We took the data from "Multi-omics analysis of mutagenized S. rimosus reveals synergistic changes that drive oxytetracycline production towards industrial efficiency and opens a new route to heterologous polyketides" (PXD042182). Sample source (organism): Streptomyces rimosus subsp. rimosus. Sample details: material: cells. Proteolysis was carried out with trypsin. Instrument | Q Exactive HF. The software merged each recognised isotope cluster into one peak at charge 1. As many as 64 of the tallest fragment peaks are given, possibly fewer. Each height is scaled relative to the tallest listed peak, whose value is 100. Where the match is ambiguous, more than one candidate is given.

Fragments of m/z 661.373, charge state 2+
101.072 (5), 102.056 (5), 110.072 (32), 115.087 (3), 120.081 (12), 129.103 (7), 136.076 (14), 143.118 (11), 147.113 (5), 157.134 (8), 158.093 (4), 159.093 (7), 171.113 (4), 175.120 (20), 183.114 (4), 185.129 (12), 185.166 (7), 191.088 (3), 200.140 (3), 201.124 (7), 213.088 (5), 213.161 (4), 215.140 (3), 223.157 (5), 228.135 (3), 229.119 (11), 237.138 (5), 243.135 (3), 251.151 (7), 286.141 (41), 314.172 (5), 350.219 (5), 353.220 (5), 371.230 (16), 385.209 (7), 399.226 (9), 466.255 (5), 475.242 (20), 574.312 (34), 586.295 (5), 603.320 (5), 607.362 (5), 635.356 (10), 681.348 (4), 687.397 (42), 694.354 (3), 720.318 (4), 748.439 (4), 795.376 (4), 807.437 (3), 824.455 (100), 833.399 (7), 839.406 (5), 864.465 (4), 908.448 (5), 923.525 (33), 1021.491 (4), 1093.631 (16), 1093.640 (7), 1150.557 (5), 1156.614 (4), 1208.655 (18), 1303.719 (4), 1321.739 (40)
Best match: IDGLVHLVGGWR (0.99)
Chemical formula: C61H96N18O15; Bonds covered: 9 of 11; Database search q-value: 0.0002; Organism: Streptomyces rimosus; Neutral mass: 1320.731 Da
Marked peaks: y1 175.120 | y4 475.242 | y5 574.312 | y6 687.397 | y7 824.455 | y8 923.525 | y10 1093.631 | y11 1208.655 | b2 229.119 | b3 286.141 | b4 399.226 | b6 635.356 | b7 748.439 | y1-NH3 158.093 | y7-NH3 807.437 | a2 201.124 | a4 371.230 | a6 607.362 | precursor 1321.739 | internal GL-CO 143.118 | internal GL 171.113 | internal LV-CO 185.166 | internal LV 213.161 | internal HL-CO 223.157 | internal HL 251.151 | internal LVH 350.219 | internal DGLV 385.209 | immonium H 110.072 | immonium W 159.093